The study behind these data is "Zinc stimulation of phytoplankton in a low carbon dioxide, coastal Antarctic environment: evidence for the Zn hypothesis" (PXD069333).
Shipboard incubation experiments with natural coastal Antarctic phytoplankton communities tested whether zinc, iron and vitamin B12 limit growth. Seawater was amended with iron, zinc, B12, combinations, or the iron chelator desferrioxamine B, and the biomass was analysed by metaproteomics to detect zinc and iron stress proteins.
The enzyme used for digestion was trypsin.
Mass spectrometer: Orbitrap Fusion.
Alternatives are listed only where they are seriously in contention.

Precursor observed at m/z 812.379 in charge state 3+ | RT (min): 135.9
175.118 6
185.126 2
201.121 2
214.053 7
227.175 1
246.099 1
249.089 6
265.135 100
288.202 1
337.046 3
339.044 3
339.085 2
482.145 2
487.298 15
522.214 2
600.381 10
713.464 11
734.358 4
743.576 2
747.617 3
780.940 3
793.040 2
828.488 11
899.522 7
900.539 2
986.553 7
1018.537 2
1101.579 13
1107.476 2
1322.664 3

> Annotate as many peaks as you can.
487.30,y4
1101.58,y10
828.49,y7
713.46,y6
600.38,y5
899.52,y8
986.55,y9
249.09,b2
175.12,y1
1107.48,b11-CH4SO
522.21,b9(2+)
288.20,y2

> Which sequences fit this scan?
* TM(ox)PM(ox)HIADNAGYDSADLIAQLR | confident

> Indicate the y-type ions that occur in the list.
y1, y2, y4, y5, y6, y7, y8, y9 and y10.

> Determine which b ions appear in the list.
b2 and b9.

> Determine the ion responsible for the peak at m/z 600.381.
mz=600.381; ion=y5; description=the last 5 residues (IAQLR), charge 1+